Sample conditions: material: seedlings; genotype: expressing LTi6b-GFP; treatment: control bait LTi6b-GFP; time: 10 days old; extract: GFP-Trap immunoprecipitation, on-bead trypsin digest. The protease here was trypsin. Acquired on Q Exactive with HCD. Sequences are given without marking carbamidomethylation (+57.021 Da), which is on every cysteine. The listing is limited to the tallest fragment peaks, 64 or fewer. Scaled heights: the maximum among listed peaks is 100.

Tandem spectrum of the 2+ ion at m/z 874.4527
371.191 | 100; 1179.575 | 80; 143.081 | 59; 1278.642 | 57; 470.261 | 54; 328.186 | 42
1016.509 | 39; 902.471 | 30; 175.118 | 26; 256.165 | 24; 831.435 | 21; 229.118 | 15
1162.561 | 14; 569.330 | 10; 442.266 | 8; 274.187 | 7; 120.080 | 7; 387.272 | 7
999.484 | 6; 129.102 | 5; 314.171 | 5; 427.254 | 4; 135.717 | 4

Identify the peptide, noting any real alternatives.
{"[Carbamyl]-VLDVVYNASNNELVR": "fairly confident"}

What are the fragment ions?
y1 = 175.118, y2 = 274.187, y3 = 387.272, y7 = 831.435, y8 = 902.471, y9 = 1016.509, y10 = 1179.575, y11 = 1278.642, b1 = 143.081, b2 = 256.165, b3 = 371.191, b4 = 470.261, b5 = 569.330, y9-17 = 999.484, a4 = 442.266, int LD = 229.118, int DVV = 314.171, int LDV = 328.186, int LDVV = 427.254

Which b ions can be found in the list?
b1, b2, b3, b4 and b5.

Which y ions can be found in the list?
y1, y2, y3, y7, y8, y9, y10 and y11.

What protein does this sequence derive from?
Small ribosomal subunit protein eS8z (RPS8A, Q93VG5), residues 79 to 93.